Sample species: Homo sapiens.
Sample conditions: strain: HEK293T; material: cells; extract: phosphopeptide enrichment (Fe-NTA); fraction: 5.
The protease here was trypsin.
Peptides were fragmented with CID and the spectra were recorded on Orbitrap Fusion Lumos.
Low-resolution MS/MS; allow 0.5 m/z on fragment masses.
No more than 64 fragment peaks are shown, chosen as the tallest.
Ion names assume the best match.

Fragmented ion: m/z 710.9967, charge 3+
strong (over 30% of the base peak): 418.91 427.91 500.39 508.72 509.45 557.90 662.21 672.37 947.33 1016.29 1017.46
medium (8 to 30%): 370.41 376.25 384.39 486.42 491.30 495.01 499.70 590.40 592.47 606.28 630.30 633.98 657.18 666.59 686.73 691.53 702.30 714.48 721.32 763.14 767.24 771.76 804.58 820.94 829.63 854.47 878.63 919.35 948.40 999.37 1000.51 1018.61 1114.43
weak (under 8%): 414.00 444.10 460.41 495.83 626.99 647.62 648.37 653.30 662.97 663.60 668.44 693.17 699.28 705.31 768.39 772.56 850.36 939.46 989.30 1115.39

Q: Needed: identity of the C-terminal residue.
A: The residue is lysine (K).

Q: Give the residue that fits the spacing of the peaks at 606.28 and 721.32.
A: The gap equals 115.04 and corresponds to aspartate (D), which has a residue mass of 115.03.

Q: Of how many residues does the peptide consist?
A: 13 residues long.

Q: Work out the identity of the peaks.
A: y1 (376.25); y2 (491.30); y3 (606.28); y4 (721.32); y5 (850.36); y7 (1114.43); b3 (630.30); b4++ (384.39); b5 (854.47); b5++ (427.91); b11++ (820.94); b12++ (878.63); y6-H3PO4 (919.35); y6-H3PO4++ (460.41); y8-H3PO4++ (590.40); y9-H3PO4++ (633.98); y10-H3PO4++ (702.30); b8-H3PO4++ (592.47); b10-H3PO4++ (714.48); b11-H3PO4++ (771.76); b12-H3PO4++ (829.63); b6-H2O++ or y6-H2O++ (500.39); b6++ or y6++ (509.45); b7++ or y7++ (557.90); b6 or y6 (1017.46); y7 M+1 (1115.39)

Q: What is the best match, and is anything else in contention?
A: [TMT6plex]-LTWHSYPS[Phospho]EDDDK[TMT6plex]
Chance of being right: 0.98

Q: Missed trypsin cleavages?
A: No.

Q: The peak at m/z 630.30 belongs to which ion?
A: The ion b3 gives the peak at m/z 630.30; it corresponds to the first 3 residues (LTW), charge 1+.

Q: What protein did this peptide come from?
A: Chromobox protein homolog 1 (CBX1, P83916), residues 168 to 180.

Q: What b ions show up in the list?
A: b3, b4, b5, b11 and b12.